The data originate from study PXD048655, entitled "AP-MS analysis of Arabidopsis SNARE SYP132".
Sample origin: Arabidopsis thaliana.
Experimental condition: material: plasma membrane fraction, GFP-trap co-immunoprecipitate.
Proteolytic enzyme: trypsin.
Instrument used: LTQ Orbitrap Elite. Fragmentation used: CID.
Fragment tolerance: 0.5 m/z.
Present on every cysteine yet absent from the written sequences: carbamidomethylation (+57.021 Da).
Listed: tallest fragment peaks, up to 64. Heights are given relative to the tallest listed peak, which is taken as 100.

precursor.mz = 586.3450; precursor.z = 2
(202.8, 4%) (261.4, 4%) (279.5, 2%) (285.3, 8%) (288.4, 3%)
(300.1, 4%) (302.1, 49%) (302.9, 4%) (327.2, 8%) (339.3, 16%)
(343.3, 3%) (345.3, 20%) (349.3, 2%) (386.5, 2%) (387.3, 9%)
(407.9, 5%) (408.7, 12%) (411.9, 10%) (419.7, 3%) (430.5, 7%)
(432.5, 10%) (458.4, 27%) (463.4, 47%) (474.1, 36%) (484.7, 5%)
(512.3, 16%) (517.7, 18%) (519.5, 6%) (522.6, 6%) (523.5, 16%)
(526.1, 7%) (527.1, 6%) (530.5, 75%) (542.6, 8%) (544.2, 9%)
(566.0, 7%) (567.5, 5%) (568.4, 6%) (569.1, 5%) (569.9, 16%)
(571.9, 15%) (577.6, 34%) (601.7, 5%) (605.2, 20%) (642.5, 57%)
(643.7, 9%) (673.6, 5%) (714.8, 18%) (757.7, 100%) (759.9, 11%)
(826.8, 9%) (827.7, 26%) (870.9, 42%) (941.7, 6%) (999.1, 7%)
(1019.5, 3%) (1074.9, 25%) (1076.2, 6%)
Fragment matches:
ion	m/z
y7+	757.7
b5+	530.5
y6+	642.5
b3+	302.1
y8+	870.9
prec-H2O++	577.6
y4+	458.4
b8+	827.7
y10+	1074.9
y3+	345.3
b5-H2O+	512.3
y6+ M+1	643.7
a4+	387.3
b6+	601.7
y2+	288.4
Sequences that fit:
1) PGFLDAIIGIR	firm
PTMs: none
Chemical formula: C55H90N14O14
Calculated mass: 1170.6761 Da
Matched intensity: 55%
Backbone bonds with an ion: 8 of 10